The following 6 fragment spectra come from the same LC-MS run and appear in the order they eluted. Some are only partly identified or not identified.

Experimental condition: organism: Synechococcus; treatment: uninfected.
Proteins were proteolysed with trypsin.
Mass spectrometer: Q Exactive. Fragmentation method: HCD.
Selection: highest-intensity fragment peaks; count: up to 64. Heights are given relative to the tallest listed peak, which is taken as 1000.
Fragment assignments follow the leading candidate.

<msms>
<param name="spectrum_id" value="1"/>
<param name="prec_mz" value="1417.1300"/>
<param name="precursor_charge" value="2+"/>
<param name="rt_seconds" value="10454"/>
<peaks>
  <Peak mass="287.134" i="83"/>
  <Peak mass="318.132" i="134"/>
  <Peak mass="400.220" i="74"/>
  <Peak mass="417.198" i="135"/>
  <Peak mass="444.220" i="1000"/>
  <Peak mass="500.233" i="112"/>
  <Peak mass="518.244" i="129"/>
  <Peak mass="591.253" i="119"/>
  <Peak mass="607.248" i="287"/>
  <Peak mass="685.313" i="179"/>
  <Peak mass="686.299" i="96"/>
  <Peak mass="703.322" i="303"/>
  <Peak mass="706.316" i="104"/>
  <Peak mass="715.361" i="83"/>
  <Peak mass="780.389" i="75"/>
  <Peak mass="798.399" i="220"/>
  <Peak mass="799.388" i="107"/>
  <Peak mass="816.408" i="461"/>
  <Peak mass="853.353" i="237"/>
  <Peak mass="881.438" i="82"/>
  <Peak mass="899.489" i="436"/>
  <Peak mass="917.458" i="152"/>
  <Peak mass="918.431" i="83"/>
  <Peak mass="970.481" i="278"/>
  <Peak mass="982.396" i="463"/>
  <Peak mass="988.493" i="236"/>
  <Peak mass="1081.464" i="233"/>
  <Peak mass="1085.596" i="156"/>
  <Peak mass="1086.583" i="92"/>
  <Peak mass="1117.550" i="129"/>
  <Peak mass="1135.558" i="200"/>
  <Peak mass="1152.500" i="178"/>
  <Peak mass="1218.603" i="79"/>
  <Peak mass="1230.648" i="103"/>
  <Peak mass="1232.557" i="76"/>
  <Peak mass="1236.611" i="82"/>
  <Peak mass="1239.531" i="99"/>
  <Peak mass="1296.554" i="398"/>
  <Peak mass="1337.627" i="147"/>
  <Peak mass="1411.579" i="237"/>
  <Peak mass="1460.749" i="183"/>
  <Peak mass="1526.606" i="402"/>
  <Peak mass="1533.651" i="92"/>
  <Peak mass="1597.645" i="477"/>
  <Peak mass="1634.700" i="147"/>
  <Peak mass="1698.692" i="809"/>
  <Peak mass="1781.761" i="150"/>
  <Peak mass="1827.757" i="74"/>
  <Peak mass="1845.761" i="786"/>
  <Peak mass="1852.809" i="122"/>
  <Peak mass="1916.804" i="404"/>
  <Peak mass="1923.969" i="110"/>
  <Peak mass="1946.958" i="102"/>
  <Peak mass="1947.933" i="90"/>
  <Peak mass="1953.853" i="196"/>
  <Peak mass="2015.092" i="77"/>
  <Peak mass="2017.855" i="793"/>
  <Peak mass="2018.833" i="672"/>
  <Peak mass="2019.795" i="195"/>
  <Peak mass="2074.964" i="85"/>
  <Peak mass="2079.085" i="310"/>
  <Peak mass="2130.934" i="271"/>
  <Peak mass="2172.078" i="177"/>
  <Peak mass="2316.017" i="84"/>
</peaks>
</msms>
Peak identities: 444.220 (y4), 607.248 (y5 +M[Dioxidation]), 706.316 (y6 +V), 853.353 (y7 +M[Oxidation]), 982.396 (y8 +E), 1081.464 (y9 +V), 1152.500 (y10 +A), 1239.531 (y11 +S), 1296.554 (y12 +G), 1411.579 (y13 +D), 1526.606 (y14 +D), 1597.645 (y15 +A), 1698.692 (y16 +T), 1845.761 (y17 +F), 1916.804 (y18 +A), 2017.855 (y19 +T), 2130.934 (y20 +I), 2316.017 (y22 +GQ), 318.132 (b3 +TTD), 417.198 (b4 +V), 518.244 (b5 +T), 703.322 (b7 +GQ), 816.408 (b8 +I), 917.458 (b9 +T), 988.493 (b10 +A), 1135.558 (b11 +F), 1236.611 (b12 +T), 1232.557 (y12-CH4SO), 1533.651 (y15-CH4SO), 1634.700 (y16-CH4SO), 1781.761 (y17-CH4SO), 1827.757 (y17-H2O), 1852.809 (y18-CH4SO), 1953.853 (y19-CH4SO), 500.233 (b5-H2O), 685.313 (b7-H2O), 686.299 (b7-NH3), 798.399 (b8-H2O), 799.388 (b8-NH3), 970.481 (b10-H2O), 1117.550 (b11-H2O), 1218.603 (b12-H2O), 287.134 (TGQ internal), 400.220 (TGQI internal)
Peptide: TTDVTGQITAFTADDGSAVEM[Oxidation]VM[Dioxidation]PGDR
Assignment confidence: fairly high
Explained intensity: 77%
Backbone bonds with an ion: 20 of 26
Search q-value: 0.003
Precursor neutral mass: 2832.245 Da

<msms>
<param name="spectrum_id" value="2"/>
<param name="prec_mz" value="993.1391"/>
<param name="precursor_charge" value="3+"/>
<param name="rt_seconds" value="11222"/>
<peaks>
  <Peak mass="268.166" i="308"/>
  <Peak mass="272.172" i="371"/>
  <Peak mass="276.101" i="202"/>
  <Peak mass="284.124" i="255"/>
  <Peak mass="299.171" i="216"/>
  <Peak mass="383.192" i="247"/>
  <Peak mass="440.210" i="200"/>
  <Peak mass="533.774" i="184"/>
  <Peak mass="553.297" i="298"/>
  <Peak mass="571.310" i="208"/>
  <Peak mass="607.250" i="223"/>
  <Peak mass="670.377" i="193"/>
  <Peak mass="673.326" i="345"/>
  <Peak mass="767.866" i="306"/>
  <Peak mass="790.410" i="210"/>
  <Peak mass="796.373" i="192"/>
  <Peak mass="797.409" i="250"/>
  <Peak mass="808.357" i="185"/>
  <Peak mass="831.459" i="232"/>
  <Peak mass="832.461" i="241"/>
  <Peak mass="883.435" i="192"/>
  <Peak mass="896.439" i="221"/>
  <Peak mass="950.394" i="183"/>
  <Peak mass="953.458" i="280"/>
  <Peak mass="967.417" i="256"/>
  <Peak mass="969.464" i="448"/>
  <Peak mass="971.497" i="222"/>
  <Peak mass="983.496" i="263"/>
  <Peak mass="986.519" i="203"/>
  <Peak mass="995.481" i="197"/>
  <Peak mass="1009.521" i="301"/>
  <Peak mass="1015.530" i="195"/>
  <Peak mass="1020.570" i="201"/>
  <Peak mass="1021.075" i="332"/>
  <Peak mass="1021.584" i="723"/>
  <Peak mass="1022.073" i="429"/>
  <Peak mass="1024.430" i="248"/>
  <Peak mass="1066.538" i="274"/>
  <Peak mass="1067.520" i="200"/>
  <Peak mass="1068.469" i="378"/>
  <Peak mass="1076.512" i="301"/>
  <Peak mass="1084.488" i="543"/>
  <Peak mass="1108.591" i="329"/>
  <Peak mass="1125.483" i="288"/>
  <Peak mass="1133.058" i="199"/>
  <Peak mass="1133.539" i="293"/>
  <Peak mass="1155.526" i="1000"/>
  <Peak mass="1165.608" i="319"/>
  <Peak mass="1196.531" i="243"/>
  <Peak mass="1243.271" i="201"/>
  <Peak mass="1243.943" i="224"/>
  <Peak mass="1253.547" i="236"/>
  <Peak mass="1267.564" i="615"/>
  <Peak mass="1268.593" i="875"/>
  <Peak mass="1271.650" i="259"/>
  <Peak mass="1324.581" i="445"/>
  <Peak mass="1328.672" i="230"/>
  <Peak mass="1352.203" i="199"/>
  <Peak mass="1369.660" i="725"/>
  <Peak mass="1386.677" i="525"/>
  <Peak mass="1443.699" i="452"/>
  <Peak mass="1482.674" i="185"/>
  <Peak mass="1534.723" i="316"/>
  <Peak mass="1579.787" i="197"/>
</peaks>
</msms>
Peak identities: 967.417 (y8), 1068.469 (y9 +T), 1196.531 (y10 +Q), 1267.564 (y11 +A), 1534.723 (y14 +PAV), 767.866 (y14(2+)), 969.464 (y26(3+)), 299.171 (b4), 953.458 (b9), 1066.538 (b10 +L), 533.774 (b10(2+)), 1165.608 (b11 +V), 1328.672 (b12 +Y), 1443.699 (b13 +D), 950.394 (y8-NH3), 268.166 (PAV internal), 284.124 (DPA internal), 383.192 (DPAV internal)
Peptide: ALGGH[Carbamidomethyl]FQGQLVYDPAVAQTSEWADMTK
Assignment confidence: very low
Not ruled out: [Carbamidomethyl]-ALGGHFQGQLVYDPAVAQTSEWADMTK (very low)
Too few site-determining ions to place the modification firmly.
Precursor neutral mass: 2976.395 Da

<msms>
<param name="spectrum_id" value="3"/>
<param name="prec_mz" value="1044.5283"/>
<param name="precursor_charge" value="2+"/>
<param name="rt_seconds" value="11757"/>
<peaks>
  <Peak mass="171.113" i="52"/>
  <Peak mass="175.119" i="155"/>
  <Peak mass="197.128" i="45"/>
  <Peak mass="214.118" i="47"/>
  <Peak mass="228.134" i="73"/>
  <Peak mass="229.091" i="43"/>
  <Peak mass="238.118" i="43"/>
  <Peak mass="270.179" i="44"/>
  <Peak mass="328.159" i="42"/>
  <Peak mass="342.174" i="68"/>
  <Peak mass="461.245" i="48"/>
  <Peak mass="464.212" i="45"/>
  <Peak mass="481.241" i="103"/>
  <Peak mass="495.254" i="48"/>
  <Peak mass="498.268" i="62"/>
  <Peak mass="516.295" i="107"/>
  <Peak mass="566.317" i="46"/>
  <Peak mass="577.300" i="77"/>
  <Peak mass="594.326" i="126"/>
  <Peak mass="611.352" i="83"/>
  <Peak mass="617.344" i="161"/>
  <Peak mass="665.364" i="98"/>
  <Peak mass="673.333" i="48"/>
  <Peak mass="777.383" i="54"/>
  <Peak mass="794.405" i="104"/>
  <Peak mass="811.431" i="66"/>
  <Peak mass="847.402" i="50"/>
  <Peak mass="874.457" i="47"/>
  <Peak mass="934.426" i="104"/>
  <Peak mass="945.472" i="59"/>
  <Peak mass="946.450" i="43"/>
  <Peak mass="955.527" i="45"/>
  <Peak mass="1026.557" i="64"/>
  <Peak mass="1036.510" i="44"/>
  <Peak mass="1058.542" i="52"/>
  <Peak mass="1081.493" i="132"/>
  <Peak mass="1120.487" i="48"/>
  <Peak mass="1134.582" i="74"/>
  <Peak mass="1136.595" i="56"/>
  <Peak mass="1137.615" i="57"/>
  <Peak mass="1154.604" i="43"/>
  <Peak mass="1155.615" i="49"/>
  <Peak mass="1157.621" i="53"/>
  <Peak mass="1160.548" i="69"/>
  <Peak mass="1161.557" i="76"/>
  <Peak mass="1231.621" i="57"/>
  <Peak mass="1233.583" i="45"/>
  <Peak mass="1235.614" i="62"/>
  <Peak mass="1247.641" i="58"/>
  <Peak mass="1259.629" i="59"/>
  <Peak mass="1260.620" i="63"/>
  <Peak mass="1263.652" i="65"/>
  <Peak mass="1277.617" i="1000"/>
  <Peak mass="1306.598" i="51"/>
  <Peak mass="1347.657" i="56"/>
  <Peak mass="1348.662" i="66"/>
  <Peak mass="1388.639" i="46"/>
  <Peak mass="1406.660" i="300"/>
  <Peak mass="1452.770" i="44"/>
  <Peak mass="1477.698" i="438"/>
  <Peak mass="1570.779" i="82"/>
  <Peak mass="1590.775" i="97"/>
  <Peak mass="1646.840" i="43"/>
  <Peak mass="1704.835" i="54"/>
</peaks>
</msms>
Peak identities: 175.119 (y1 +R), 516.295 (y4 +PMI), 617.344 (y5 +T), 847.402 (y7 +S[Formyl]D), 934.426 (y8 +S), 1081.493 (y9 +F), 1277.617 (y11 +PV), 1406.660 (y12 +E), 1477.698 (y13 +A), 1590.775 (y14 +L), 1704.835 (y15 +N), 171.113 (b2 +GI), 270.179 (b3 +V), 498.268 (b5 +NN), 611.352 (b6 +L), 811.431 (b8 +AE), 1154.604 (b11 +PVF), 1388.639 (y12-H2O), 481.241 (b5-NH3), 594.326 (b6-NH3), 665.364 (b7-NH3), 794.405 (b8-NH3), 1136.595 (b11-H2O), 197.128 (PV internal), 214.118 (VN internal), 228.134 (NL internal), 229.091 (NN internal), 328.159 (VNN internal), 1155.615 (b11 isotope)
Peptide: GIVNNLAEPVFSS[Formyl]DTPMIR
Assignment confidence: medium
Not ruled out: GIVNNLAEPVFS[Formyl]SDTPMIR (very low)
Too few site-determining ions to place the modification firmly.
Precursor neutral mass: 2087.042 Da

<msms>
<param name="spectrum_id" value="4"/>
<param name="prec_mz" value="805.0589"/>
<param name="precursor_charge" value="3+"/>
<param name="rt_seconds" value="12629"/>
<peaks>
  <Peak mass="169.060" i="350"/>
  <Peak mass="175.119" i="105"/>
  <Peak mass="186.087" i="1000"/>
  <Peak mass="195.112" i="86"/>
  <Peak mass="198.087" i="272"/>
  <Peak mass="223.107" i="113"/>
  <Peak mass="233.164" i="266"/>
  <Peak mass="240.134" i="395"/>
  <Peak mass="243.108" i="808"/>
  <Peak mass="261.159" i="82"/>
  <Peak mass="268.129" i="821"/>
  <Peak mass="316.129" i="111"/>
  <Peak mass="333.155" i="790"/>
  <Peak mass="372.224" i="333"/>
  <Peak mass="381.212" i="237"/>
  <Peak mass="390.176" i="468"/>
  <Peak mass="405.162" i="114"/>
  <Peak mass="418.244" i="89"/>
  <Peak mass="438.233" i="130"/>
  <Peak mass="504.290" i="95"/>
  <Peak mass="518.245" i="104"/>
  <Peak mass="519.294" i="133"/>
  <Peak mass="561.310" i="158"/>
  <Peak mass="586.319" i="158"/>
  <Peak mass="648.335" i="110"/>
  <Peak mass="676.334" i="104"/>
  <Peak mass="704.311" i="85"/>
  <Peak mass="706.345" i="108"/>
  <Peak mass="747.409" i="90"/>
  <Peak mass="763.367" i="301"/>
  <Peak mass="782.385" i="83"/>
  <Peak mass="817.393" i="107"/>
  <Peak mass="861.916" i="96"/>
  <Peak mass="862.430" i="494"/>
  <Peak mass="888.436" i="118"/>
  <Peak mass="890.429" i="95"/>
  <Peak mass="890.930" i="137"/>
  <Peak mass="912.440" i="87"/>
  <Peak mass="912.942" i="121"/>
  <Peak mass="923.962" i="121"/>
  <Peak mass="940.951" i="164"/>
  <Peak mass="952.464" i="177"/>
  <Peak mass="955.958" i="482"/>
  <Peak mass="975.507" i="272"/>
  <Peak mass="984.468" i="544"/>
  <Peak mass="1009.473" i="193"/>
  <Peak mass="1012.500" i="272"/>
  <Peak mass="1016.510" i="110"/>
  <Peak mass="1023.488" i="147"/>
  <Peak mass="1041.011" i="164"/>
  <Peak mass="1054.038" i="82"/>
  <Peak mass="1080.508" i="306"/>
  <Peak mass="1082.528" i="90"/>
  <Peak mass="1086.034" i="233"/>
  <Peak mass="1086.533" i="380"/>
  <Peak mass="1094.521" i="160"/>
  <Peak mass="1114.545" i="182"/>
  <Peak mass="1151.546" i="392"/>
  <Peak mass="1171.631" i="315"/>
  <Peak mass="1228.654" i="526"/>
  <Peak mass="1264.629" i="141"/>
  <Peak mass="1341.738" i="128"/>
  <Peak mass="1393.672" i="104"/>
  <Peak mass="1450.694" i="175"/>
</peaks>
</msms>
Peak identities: 175.119 (y1 +R), 561.310 (y4 +SNK[Carbamidomethyl]), 676.334 (y5 +D), 763.367 (y6 +S), 862.430 (y7 +V), 1009.473 (y8 +M[Oxidation]), 1080.508 (y9 +A), 1151.546 (y10 +A), 1264.629 (y11 +L), 1450.694 (y13 +DA), 782.385 (y14(2+) +I), 890.429 (y16(2+) +SE), 940.951 (y17(2+) +T), 984.468 (y18(2+) +S), 1041.011 (y19(2+) +I), 1114.545 (y20(2+) +F), 186.087 (b2 +GQ), 333.155 (b3 +F), 1016.510 (y9-CH4SO), 952.464 (y18-CH4SO(2+)), 169.060 (b2-NH3), 316.129 (b3-NH3), 405.162 (STSE internal), 890.930 (y16(2+) isotope)
Peptide: GQFISTSEIDALAAM[Oxidation]VSDSNK[Carbamidomethyl]R
Assignment confidence: medium
Not ruled out: GQFISTSEIDALAAM[Oxidation]VSD[Carbamidomethyl]SNKR (very low)
Too few site-determining ions to place the modification firmly.
Precursor neutral mass: 2412.155 Da

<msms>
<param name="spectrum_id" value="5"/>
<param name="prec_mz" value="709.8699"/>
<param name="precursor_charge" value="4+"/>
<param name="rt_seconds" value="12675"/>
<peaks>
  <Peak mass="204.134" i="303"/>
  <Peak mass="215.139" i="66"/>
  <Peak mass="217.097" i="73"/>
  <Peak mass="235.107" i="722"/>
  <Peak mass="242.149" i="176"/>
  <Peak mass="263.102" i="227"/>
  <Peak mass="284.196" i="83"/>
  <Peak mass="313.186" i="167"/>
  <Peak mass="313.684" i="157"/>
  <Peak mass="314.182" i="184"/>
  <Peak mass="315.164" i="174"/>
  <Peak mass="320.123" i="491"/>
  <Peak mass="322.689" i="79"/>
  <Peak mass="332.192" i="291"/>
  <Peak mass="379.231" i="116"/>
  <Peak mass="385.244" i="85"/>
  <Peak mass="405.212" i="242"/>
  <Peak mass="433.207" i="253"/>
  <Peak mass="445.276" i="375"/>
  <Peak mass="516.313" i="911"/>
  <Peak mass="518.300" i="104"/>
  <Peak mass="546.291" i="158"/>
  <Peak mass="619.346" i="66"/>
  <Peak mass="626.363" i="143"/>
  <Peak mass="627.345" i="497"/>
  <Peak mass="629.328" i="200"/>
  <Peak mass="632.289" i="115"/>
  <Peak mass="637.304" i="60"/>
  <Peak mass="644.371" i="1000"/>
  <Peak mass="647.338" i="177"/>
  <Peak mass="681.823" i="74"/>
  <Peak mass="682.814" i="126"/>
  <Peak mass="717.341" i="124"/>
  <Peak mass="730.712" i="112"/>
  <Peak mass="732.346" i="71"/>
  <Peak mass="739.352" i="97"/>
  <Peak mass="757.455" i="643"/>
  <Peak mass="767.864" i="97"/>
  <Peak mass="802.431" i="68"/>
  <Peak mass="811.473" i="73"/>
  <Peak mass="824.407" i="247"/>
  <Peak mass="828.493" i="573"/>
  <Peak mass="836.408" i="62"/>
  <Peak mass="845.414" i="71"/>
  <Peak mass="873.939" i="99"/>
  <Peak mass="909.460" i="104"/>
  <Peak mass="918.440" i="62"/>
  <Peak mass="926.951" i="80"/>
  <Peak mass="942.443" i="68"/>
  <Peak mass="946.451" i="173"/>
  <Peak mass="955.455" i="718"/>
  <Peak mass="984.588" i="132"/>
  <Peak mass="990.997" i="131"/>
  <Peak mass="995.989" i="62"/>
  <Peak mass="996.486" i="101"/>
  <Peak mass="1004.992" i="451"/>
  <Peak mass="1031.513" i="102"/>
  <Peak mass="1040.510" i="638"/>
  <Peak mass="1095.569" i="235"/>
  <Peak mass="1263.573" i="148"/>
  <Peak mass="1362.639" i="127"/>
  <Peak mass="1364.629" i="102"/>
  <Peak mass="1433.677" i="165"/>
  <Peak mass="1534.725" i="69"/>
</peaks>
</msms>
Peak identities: 204.134 (y2 +GK), 332.192 (y3 +Q), 445.276 (y4 +L), 516.313 (y5 +A), 644.371 (y6 +Q), 322.689 (y6(2+)), 757.455 (y7 +L), 379.231 (y7(2+)), 828.493 (y8 +A), 984.588 (y10 +GV), 1095.569 (y20(2+)), 730.712 (y20(3+)), 263.102 (b2 +N[Deamidated]F), 320.123 (b3 +G), 433.207 (b4 +L), 546.291 (b5 +L), 647.338 (b6 +T), 845.414 (b15(2+)), 926.951 (b16(2+) +Y), 955.455 (b17(2+) +G), 637.304 (b17(3+)), 1004.992 (b18(2+) +V), 1040.510 (b19(2+) +A), 314.182 (y3-H2O), 315.164 (y3-NH3), 627.345 (y6-NH3), 811.473 (y8-NH3), 629.328 (b6-H2O), 836.408 (b15-H2O(2+)), 918.440 (b16-NH3(2+)), 946.451 (b17-H2O(2+)), 995.989 (b18-H2O(2+)), 1031.513 (b19-H2O(2+)), 235.107 (a2), 405.212 (a4), 518.300 (a5), 619.346 (a6), 215.139 (LT internal), 242.149 (LQ internal), 284.196 (GLL internal), 313.186 (ALQ internal), 385.244 (GLLT internal), 996.486 (b18-H2O(2+) isotope)
Peptide: N[Deamidated]FGLLTPIEQHHAETYGVALQALQGK
Assignment confidence: high
Explained intensity: 83%
Backbone bonds with an ion: 15 of 25
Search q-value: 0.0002
Precursor neutral mass: 2835.450 Da

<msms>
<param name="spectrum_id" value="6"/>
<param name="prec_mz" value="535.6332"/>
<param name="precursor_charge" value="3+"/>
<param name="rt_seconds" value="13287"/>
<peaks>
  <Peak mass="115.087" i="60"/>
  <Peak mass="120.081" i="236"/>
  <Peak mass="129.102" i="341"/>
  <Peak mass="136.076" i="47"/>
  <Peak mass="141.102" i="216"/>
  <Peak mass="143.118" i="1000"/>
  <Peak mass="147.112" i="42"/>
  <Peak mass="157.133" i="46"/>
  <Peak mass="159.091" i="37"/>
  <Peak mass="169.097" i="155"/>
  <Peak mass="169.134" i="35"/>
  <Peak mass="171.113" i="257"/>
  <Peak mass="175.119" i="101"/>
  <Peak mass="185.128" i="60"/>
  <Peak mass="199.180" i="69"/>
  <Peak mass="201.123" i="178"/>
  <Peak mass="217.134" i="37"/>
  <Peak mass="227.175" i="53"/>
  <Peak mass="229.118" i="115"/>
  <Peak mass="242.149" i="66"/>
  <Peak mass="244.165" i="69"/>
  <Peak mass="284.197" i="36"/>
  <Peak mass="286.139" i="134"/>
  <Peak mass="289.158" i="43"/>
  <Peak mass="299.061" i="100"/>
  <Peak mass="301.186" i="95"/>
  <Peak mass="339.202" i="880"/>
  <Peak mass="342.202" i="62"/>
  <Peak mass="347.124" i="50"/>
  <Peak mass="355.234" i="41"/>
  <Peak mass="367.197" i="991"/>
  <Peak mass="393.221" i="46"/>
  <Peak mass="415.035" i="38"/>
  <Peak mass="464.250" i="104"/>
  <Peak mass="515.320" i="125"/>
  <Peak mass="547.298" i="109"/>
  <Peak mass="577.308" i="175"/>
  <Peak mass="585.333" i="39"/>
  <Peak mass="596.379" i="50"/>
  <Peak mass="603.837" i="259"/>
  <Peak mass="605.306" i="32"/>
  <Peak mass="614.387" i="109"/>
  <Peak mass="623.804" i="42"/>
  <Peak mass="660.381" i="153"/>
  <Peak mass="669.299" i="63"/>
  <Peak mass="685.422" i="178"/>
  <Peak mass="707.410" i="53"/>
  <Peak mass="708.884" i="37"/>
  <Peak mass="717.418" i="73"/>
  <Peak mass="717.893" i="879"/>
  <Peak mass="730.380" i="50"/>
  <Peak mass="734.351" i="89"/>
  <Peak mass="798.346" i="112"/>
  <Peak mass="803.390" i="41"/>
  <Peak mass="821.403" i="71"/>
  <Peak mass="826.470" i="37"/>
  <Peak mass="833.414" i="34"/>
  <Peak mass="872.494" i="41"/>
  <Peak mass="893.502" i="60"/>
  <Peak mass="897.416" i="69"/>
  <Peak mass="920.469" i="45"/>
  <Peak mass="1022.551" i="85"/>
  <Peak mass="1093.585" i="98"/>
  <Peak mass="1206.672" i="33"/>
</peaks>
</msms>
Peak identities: 147.112 (y1 +K), 244.165 (y2 +P), 301.186 (y3 +G), 515.320 (y5 +TL), 614.387 (y6 +V), 685.422 (y7 +A), 1022.551 (y10 +E[Cation:Na]SV), 1093.585 (y11 +A), 547.298 (y11(2+)), 1206.672 (y12 +L), 603.837 (y12(2+)), 660.381 (y13(2+) +I), 717.893 (y14(2+) +D), 171.113 (b2 +GI), 286.139 (b3 +D), 821.403 (b8), 920.469 (b9 +V), 129.102 (y1-H2O), 596.379 (y6-H2O), 708.884 (y14-H2O(2+)), 803.390 (b8-H2O), 143.118 (a2), 157.133 (LA-CO internal), 185.128 (LA internal), 199.180 (IL-CO internal), 201.123 (VT internal), 227.175 (IL internal), 229.118 (ID internal), 342.202 (IDI internal)
Peptide: GIDILAESVAVTLGPK with a sodium ion in place of a proton (+21.982 Da); the site is not settled
Assignment confidence: fairly high
Precursor neutral mass: 1603.878 Da